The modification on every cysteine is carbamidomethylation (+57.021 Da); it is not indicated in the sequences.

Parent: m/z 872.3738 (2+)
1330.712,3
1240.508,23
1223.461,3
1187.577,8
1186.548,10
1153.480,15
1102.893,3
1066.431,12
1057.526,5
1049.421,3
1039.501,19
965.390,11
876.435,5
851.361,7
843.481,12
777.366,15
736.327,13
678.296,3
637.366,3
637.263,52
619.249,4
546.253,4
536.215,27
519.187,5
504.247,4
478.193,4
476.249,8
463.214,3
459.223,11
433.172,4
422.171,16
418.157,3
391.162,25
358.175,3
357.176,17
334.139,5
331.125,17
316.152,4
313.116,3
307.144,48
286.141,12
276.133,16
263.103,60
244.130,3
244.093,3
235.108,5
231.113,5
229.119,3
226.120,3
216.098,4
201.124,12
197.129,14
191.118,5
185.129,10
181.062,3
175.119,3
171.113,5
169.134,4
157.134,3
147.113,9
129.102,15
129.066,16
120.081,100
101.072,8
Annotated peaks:
  147.11 y1
  307.14 y2
  422.17 y3
  536.22 y4
  637.26 y5
  736.33 y6
  851.36 y7
  965.39 y8
  1153.48 y10
  1240.51 y11
  129.07 b2
  276.13 b3
  391.16 b4
  504.25 b5
  129.10 y1-H2O
  519.19 y4-NH3
  619.25 y5-H2O
  1049.42 y9-NH3
  101.07 a2
  476.25 a5
  201.12 int. LS
  216.10 int. TN
  229.12 int. DL
  235.11 int. FD-CO
  263.10 int. FD
  313.12 int. TND-H2O
  316.15 int. DLS
  331.13 int. TND
  334.14 int. AFD
  418.16 int. STND
  120.08 imm F
First choice: GAFDLSSTNDVTNDCK (prob. 0.99)
Modified residues: only the fixed ones; Elemental formula: C70H110N20O30S; Explained intensity: 71%; Cleavages seen: 13 of 15; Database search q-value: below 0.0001; Protein: Clock-controlled gene-15 (ccg-15, Q1K6S6); Protein positions: 315-330; Species: Neurospora crassa; Neutral mass: 1742.733 Da

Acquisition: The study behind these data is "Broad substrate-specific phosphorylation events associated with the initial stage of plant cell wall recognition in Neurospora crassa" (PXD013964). In terms of species, the sample is from Neurospora crassa. The sample: strain: FGSC 2489; genotype: wild type; medium: Vogel's salts, pre-grown on 2% sucrose; treatment: D-xylose; dose: 2 mM; time: 2 minute. Proteins were cut into peptides with trypsin. The instrument was Q Exactive.